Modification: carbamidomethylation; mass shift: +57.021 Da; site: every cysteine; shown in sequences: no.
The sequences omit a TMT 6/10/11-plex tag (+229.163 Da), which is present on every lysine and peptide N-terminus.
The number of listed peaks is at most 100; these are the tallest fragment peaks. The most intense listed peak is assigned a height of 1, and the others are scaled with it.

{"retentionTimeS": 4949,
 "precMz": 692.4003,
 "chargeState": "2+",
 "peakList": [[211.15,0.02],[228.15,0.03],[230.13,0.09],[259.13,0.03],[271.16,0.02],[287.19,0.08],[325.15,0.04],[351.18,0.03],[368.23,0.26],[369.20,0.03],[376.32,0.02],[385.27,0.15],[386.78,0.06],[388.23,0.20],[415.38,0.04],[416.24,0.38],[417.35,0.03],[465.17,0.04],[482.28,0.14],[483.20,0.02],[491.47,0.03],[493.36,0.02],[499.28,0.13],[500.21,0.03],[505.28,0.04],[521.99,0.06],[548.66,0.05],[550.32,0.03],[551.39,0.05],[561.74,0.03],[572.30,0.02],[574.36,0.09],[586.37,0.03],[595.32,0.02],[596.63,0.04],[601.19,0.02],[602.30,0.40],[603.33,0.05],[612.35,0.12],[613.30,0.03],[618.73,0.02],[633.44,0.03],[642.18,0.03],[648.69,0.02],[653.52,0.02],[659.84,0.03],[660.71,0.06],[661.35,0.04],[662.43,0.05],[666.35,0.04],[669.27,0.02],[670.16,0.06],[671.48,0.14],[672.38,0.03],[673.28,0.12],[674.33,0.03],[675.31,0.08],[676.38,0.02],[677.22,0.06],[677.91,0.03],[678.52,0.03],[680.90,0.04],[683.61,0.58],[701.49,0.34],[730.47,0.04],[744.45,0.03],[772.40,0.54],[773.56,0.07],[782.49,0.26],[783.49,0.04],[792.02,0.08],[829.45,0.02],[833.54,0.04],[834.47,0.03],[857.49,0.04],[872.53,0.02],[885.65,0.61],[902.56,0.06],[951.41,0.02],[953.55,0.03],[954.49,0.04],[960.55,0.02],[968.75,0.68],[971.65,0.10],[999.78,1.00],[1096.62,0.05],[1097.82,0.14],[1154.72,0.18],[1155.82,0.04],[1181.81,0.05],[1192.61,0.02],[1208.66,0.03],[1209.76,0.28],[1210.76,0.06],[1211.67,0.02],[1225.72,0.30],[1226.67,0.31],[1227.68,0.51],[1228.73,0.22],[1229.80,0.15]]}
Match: GEWVALNPLR - confident
Modified residues: only the fixed ones | Monoisotopic mass: 1382.7873 Da | Precursor error: -0.9 ppm | Matched intensity: 58% | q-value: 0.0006 | Protein match: Complement factor H (CFH, P08603) | Protein positions: 69-78 | Protein's organism: Homo sapiens | Observed mass: 1382.786 Da | Stretches of unproven order: none
Annotated peaks:
999.78  b7
968.75  y8
885.65  b6
772.40  b5
602.30  b3
416.24  b2
701.49  b4
1209.76  b9
368.23  y3-NH3
782.49  y7
388.23  a2
385.27  y3
1097.82  y9
482.28  y4-NH3
499.28  y4
673.28  a4
612.35  y5
971.65  a7
574.36  a3
287.19  b1
773.56  b5 M+1
1210.76  b9 M+1
603.33  b3 M+1
1096.62  b8
783.49  y7 M+1
500.21  y4 M+1
369.20  y3-NH3 M+1
417.35  b2 M+1
613.30  y5 M+1
483.20  y4-NH3 M+1
1192.61  b9-NH3

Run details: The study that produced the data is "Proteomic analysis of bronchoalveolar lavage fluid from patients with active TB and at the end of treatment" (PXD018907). Sample species: Homo sapiens. BALF supernatant filtered, concentrated, albumin/IgG depleted, acetone precipitated, FASP trypsin digestion, TMT 10-plex labelling, pooled, C18 StageTip high-pH fractionation (10 fractions); nanoLC C18, Orbitrap Fusion Lumos, positive DDA SPS-MS3. Proteins were cut into peptides with trypsin. Run on Orbitrap Fusion Lumos, fragmented with CID. Fragment tolerance: 0.5 m/z.